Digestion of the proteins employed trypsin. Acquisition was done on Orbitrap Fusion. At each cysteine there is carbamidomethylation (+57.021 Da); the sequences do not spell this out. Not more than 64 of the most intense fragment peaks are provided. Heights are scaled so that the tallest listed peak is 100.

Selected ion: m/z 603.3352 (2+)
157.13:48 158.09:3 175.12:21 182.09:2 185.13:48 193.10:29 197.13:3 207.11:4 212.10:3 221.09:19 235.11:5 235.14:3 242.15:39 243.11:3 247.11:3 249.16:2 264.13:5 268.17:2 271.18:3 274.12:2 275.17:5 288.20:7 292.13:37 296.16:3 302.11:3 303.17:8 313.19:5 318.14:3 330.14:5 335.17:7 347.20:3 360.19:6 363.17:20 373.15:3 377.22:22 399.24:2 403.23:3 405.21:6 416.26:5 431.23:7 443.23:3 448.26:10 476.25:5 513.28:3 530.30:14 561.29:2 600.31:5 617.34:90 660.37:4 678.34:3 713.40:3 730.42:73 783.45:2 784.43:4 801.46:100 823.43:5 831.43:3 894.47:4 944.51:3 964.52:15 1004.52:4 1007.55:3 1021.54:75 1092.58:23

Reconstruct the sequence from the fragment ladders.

The neutral mass calculated from the precursor m/z 603.3352 and charge 2+ is 1204.656 Da.

Beginning at water plus a proton (19.018), read the y ions from the C-terminus:
y1 175.12: +156.10 = R
y2 288.20: +113.08 = L/I
y3 416.26: +128.06 = Q
y4 530.30: +114.04 = N
y5 617.34: +87.04 = S
y6 730.42: +113.08 = L/I
y7 801.46: +71.04 = A
y8 964.52: +163.06 = Y
y9 1021.54: +57.02 = G
y10 1092.58: +71.04 = A
End of the y ladder to MH+: 113.08 = L/I

Stepping through the b ions from the N-terminus, beginning from a proton (1.007):
b2 185.13: +184.12 = maybe A + L/I; order not shown
b3 242.15: +57.02 = G
b4 405.21: +163.06 = Y
b5 476.25: +71.04 = A

The peptide assignment is LAGYAISNQLR, for which the calculated mass is 1204.656 Da. Caveat: nothing in these steps tells L from I.

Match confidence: very strong
Interpreted peaks:
- 801.46: y7
- 617.34: y5
- 1021.54: y9
- 730.42: y6
- 185.13: b2
- 157.13: a2
- 242.15: b3
- 292.13: AGY internal
- 193.10: GY-CO internal
- 1092.58: y10
- 377.22: a4
- 175.12: y1
- 363.17: AGYA internal
- 221.09: GY internal
- 964.52: y8
- 530.30: y4
- 448.26: a5
- 288.20: y2
- 405.21: b4
- 476.25: b5
- 416.26: y3
- 330.14: SNQ internal
- 235.11: YA internal
- 600.31: y5-NH3
- 207.11: YA-CO internal
- 1004.52: y9-NH3
- 784.43: y7-NH3
- 443.23: ISNQ internal
- 513.28: y4-NH3
- 158.09: y1-NH3
- 713.40: y6-NH3
- 243.11: NQ internal
- 271.18: y2-NH3
- 399.24: y3-NH3
- 783.45: y7-H2O